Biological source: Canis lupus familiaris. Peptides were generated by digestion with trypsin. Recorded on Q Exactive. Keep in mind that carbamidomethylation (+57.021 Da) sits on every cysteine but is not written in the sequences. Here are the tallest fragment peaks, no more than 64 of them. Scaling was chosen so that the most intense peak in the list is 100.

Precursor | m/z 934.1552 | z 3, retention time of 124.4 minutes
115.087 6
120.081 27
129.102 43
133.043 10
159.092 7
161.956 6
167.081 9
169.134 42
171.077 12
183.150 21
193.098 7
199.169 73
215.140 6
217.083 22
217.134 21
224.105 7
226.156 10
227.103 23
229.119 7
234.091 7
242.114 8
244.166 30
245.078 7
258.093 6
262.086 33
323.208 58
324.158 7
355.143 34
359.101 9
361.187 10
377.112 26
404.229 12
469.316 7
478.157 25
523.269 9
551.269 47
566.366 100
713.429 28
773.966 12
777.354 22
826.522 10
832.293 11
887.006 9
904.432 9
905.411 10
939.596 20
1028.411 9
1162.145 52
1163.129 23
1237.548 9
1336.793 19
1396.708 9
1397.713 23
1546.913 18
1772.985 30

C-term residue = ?
K, lysine.

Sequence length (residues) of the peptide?
A total of 26 residues.

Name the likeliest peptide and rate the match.
1) CTDTPPCPVPEPLGGPSVLIFPPKPK (confidence 0.99)

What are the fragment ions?
120.081 (imm. F) | 129.102 (y(1)-H2O) | 133.043 (a(1)) | 217.083 (internal-TD) | 226.156 (y(2)-H2O) | 227.103 (internal-PE) | 234.091 (a(2)) | 242.114 (internal-GPS) | 244.166 (y(2)) | 262.086 (b(2)) | 323.208 (internal-PPK) | 355.143 (internal-PPC) | 359.101 (b(3)-H2O) | 377.112 (b(3)) | 469.316 (y(4)) | 478.157 (b(4)) | 566.366 (y(5)) | 713.429 (y(6)) | 773.966 (y(15) 2+) | 826.522 (y(7)) | 832.293 (b(7)) | 887.006 (y(17) 2+) | 939.596 (y(8)) | 1028.411 (b(9)) | 1162.145 (y(22) 2+) | 1336.793 (y(13)) | 1546.913 (y(15))

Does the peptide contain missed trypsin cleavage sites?
Zero missed sites.

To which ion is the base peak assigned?
m/z: 566.366 | Ion: y(5) | Description: the last 5 residues (PPKPK), charge 1+

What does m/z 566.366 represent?
You are looking at y(5) at m/z 566.366, which corresponds to the last 5 residues (PPKPK), charge 1+.